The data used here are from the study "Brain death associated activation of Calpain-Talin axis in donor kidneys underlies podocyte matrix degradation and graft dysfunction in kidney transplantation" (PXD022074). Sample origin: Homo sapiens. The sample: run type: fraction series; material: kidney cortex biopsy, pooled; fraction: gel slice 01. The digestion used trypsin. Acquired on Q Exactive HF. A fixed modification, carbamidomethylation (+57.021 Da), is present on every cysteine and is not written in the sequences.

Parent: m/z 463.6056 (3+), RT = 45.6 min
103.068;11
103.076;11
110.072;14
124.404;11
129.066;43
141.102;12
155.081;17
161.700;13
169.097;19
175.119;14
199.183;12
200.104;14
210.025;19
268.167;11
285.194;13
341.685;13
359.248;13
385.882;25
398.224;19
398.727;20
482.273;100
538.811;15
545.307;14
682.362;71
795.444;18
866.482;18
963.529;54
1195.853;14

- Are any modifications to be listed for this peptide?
  None.

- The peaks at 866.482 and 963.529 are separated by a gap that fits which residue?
  The residue matching the gap of 97.047 is proline (P), residue mass 97.053.

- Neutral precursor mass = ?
  The value is 1387.795 Da, the product of (m/z − 1.00728) and 3.

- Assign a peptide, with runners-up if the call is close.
  1. AGALLPAIHEQLR	0.99

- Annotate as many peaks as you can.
  110.072 [imm. H]; 129.066 [b2]; 141.102 [internal PA-CO]; 169.097 [internal PA]; 175.119 [y1]; 200.104 [b3]; 341.685 [y5(2+)]; 398.224 [y6(2+)]; 482.273 [y8(2+)]; 538.811 [y9(2+)]; 545.307 [y4]; 682.362 [y5]; 795.444 [y6]; 866.482 [y7]; 963.529 [y8]